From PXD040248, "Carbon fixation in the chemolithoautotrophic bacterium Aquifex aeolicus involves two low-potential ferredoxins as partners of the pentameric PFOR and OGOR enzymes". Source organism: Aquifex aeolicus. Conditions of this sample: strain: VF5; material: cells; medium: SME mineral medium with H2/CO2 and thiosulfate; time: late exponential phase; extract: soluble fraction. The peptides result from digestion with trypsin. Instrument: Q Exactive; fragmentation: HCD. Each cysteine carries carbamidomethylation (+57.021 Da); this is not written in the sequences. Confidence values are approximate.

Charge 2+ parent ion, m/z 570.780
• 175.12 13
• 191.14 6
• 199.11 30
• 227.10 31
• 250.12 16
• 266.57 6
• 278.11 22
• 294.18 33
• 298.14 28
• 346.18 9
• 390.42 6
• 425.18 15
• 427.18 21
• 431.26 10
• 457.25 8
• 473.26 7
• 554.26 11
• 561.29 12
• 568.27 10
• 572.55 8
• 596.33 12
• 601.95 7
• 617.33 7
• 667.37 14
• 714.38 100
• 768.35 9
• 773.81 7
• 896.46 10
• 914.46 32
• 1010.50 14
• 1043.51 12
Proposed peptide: PEAEPGEGQVK
How sure: secure
Chemical formula: C48H77N13O19
Calculated monoisotopic mass: 1139.5459 Da
Intensity explained: 55%
Bond coverage: 6 of 10
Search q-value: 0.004
Protein: Isocitrate dehydrogenase [NADP] (icd, O67480)
Position in protein: 271-281
Cleavage: one end was not made by the enzyme
Order not shown by the fragments: G6-E7, G8-K11
Fragment annotation: y7 at 714.38 | y9 at 914.46 | b2 at 227.10 | a2 at 199.11 | b3 at 298.14 | b4 at 427.18 | y10 at 1043.51 | int. PGEGQV at 568.27 | y4 at 431.26 | y9-H2O at 896.46 | y6 at 617.33